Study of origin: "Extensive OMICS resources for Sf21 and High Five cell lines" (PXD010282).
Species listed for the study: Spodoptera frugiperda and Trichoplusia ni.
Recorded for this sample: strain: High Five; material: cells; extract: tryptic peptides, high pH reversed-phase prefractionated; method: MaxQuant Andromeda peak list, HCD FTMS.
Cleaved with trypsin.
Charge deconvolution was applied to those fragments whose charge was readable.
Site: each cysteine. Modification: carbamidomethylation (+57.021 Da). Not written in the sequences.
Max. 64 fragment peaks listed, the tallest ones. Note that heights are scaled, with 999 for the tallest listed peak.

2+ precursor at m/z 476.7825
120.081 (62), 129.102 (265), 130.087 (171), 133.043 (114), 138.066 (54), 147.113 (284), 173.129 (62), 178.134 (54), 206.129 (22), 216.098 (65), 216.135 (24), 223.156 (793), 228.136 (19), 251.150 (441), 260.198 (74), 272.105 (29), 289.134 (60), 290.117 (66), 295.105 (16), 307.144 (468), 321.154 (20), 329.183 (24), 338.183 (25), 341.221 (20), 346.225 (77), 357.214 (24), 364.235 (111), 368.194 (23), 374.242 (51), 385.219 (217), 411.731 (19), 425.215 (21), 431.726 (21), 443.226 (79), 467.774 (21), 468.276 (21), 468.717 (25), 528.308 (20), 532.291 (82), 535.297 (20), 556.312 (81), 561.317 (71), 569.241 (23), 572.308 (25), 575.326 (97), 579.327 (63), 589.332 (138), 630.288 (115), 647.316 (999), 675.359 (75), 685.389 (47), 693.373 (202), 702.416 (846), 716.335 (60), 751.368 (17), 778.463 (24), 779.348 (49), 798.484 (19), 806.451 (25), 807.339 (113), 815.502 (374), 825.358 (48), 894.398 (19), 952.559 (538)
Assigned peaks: 147.113 -> y1 +K, 260.198 -> y2 +L, 374.242 -> y3 +N, 589.332 -> y5 +NT, 702.416 -> y6 +I, 815.502 -> y7 +I, 251.150 -> b2 +HI, 364.235 -> b3 +I, 579.327 -> b5 +NT, 693.373 -> b6 +N, 806.451 -> b7 +L, 129.102 -> y1-H2O, 130.087 -> y1-NH3, 357.214 -> y3-NH3, 572.308 -> y5-NH3, 685.389 -> y6-NH3, 346.225 -> b3-H2O, 561.317 -> b5-H2O, 675.359 -> b6-H2O, 338.183 -> b6-H2O++, 223.156 -> a2, 778.463 -> a7, 467.774 -> prec-H2O++, 468.276 -> prec-NH3++, 952.559 -> prec, 216.098 -> int(NT), 228.136 -> int(IN), 329.183 -> int(INT), 341.221 -> int(IIN), 443.226 -> int(INTN)
Candidate sequences: {"HIINTNLK": "almost certain"}
Modified residues: none
Chemical formula: C42H73N13O12
Monoisotopic mass: 951.5502 Da
Precursor error: +0.3 ppm
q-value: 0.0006
Source protein: Uncharacterized protein LOC113495683 (LOC113495683, A0A7E5VPU8)
Organism: Trichoplusia ni
Stretches of unproven order: N4-T5